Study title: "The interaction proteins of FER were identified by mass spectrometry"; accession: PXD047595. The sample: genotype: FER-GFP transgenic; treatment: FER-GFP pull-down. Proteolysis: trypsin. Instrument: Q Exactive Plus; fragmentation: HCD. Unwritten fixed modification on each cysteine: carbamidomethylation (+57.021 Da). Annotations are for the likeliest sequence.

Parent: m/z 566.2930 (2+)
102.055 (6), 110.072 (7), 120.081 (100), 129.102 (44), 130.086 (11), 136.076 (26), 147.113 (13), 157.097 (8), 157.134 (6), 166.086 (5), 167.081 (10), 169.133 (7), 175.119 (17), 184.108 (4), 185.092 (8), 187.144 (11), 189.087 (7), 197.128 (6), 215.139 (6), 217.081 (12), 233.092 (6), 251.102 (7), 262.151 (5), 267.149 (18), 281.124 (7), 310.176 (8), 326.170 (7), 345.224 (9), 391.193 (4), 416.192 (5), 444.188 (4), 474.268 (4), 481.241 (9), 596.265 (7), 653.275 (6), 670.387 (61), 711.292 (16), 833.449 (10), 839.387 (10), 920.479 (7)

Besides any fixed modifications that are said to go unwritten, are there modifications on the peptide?
No.

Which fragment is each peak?
y1 = 175.119; y3 = 345.224; y4 = 474.268; y6 = 670.387; y7 = 833.449; y8 = 920.479; b4-H2O = 281.124; b5-H2O = 444.188; a3 = 184.108; int. PVE = 326.170; imm. E = 102.055; imm. Y = 136.076

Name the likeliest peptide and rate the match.
GGPSYPVELGR
Probability correct: 99%
Lower-ranked matches: none in contention

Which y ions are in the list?
y1, y3, y4, y6, y7 and y8.